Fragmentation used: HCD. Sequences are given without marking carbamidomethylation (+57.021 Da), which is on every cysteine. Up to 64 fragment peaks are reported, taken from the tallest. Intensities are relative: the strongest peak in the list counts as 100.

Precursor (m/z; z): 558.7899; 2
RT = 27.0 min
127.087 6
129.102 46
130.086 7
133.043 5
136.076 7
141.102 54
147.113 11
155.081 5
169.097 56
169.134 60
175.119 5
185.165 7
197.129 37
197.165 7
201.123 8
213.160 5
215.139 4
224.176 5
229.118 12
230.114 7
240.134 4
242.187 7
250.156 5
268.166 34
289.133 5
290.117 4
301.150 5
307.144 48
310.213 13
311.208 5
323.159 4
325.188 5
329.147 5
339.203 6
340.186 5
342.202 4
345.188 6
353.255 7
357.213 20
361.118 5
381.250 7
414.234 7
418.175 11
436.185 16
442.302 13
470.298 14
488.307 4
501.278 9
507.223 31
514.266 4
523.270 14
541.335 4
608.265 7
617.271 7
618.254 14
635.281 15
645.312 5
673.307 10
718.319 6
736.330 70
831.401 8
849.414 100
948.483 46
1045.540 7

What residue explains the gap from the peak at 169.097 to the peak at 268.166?
They sit 99.069 apart, and that matches valine (V) (residue mass 99.068).

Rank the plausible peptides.
APVLTQAECK
Estimated confidence: 99%
Other contenders: none found

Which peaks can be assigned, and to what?
147.113 y1+
307.144 y2+
436.185 y3+
507.223 y4+
635.281 y5+
736.330 y6+
849.414 y7+
948.483 y8+
1045.540 y9+
523.270 y9++
169.097 b2+
268.166 b3+
381.250 b4+
129.102 y1-H2O+
130.086 y1-NH3+
289.133 y2-H2O+
290.117 y2-NH3+
418.175 y3-H2O+
617.271 y5-H2O+
618.254 y5-NH3+
718.319 y6-H2O+
831.401 y7-H2O+
514.266 y9-H2O++
250.156 b3-H2O+
141.102 a2+
353.255 a4+
169.134 internal-PV-CO
185.165 internal-VL-CO
197.129 internal-PV
213.160 internal-VL
215.139 internal-LT
230.114 internal-TQ
301.150 internal-TQA
310.213 internal-PVL
329.147 internal-QAE
361.118 internal-AEC
414.234 internal-LTQA
133.043 imm(C(cam))

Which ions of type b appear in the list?
b2, b3 and b4.

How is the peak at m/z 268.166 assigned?
The annotation at m/z 268.166 is b3+, which stands for the first 3 residues (APV), charge 1+.

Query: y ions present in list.
y1, y2, y3, y4, y5, y6, y7, y8 and y9.